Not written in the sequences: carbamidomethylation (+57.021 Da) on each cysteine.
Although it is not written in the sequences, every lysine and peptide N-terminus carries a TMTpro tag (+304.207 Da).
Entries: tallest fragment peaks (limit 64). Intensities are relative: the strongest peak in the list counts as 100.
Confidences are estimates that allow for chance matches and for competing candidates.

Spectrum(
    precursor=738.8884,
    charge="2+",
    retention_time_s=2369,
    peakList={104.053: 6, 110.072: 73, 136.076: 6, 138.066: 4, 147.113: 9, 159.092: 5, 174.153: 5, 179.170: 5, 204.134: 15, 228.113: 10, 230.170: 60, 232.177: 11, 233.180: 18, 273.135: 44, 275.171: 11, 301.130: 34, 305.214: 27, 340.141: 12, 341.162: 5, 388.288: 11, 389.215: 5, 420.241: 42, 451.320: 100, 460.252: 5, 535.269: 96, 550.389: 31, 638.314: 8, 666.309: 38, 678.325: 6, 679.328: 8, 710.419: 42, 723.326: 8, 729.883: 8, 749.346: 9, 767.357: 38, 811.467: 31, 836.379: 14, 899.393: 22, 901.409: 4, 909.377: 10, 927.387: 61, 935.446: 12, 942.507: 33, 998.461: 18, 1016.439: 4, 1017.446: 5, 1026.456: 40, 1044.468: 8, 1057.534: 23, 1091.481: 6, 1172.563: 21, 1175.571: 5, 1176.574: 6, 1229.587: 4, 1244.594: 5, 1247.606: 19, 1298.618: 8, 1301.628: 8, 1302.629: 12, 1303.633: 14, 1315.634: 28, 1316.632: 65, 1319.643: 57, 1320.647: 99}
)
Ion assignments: y1 451.32 | b2 535.27 | b5 927.39 | y3 710.42 | b1 420.24 | b6 1026.46 | b3 666.31 | b4 767.36 | y5 942.51 | y2 550.39 | y4 811.47 | whole tag 305.21 | y6 1057.53 | a5 899.39 | a6 998.46 | b5-H2O 909.38 | b4-H2O 749.35 | a3 638.31 | p-H2O(2+) 729.88 | Imm-M 104.05
Rank 1: DDMTCVK
Reliability: 99%
Runners-up: -
Modifications: only the fixed ones; Elemental formula: C49[13C]14H107N11[15N]4O20S2; Theoretical neutral mass: 1475.7609 Da; Precursor error: +0.9 ppm; Source protein: 4-trimethylaminobutyraldehyde dehydrogenase (ALDH9A1, P49189); Protein positions: 383-389; Neutral mass: 1475.762 Da; Order not shown by the fragments: none

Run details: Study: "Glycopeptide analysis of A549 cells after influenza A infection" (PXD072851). Sample details: organism: Homo sapiens; influenza A virus; strain: A549; material: cells; fraction: F14. The peptides result from digestion with trypsin. Fragmentation type: HCD.